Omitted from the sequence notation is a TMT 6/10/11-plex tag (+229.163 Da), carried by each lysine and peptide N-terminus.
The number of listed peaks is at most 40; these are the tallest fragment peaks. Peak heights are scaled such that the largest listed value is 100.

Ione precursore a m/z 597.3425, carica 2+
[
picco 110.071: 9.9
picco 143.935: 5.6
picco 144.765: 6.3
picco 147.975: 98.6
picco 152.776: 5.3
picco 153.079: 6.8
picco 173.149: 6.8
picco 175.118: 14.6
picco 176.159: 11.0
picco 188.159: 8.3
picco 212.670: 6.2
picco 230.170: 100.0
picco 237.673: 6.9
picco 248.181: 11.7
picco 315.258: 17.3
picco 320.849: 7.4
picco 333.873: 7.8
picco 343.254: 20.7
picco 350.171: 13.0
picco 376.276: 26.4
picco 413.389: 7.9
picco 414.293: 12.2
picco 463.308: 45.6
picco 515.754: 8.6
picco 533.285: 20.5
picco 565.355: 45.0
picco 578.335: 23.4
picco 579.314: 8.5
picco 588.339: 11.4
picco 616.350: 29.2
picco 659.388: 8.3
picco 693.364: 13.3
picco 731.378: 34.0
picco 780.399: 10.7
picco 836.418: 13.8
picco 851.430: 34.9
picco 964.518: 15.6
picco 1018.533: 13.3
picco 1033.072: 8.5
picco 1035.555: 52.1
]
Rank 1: LASDDSK
Probability correct: 99%
Mods: only the fixed ones; Molecular formula: C45[13C]8H90N10[15N]2O18; Monoisotopic mass: 1192.6705 Da; Precursor error: -0.1 ppm; Bond coverage: 6 of 6; Observed mass: 1192.670 Da
Peaks accounted for:
mz,ion
230.170,cleaved tag
315.258,a1
343.254,b1
376.276,y1
414.293,b2
463.308,y2
578.335,y3
588.339,parent-H2O 2+
616.350,b4
693.364,y4
731.378,b5
780.399,y5
851.430,y6

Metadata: Derived from Canis lupus familiaris. Conditions of this sample: strain: MDCK-II. Peptides were generated by digestion with trypsin. Instrument = Orbitrap Fusion Lumos.